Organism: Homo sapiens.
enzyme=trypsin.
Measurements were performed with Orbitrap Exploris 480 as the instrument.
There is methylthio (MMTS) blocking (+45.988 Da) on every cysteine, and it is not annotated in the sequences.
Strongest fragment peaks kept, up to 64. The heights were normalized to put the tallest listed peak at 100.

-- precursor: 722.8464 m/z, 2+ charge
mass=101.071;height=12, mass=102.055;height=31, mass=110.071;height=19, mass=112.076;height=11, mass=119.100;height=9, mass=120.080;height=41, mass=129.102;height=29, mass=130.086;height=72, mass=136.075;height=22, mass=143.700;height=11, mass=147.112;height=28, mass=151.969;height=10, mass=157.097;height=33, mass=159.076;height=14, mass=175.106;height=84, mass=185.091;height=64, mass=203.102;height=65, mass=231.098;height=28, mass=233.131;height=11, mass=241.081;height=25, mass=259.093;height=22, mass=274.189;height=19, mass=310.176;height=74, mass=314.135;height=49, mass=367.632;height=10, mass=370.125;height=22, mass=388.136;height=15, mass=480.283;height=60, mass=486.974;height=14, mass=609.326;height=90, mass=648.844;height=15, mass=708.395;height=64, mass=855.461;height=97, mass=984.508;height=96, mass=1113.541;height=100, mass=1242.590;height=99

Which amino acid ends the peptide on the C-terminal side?
K, lysine.

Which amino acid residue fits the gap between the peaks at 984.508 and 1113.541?
Measured gap 129.033 versus residue mass 129.043: a match to glutamate (E).

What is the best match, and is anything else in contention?
TTEEEFVEGIYK (prob. 0.99)

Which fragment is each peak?
imm(E) at 102.055, imm(F) at 120.080, y1-H2O at 129.102, y1-NH3 at 130.086, imm(Y) at 136.075, y1 at 147.112, a2 at 175.106, b2-H2O at 185.091, b2 at 203.102, internal TE at 231.098, internal EE-H2O at 241.081, internal EE at 259.093, y2 at 310.176, b3-H2O at 314.135, internal EEE-H2O at 370.125, internal EEE at 388.136, y4 at 480.283, y5 at 609.326, y6 at 708.395, y7 at 855.461, y8 at 984.508, y9 at 1113.541, y10 at 1242.590

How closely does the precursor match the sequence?
Theoretical m/z 722.8457; mass error +0.9 ppm.

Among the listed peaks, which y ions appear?
y1, y2, y4, y5, y6, y7, y8, y9 and y10.

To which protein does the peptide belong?
Transthyretin (TTR, P02766), residues 79 to 90.

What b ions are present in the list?
b2.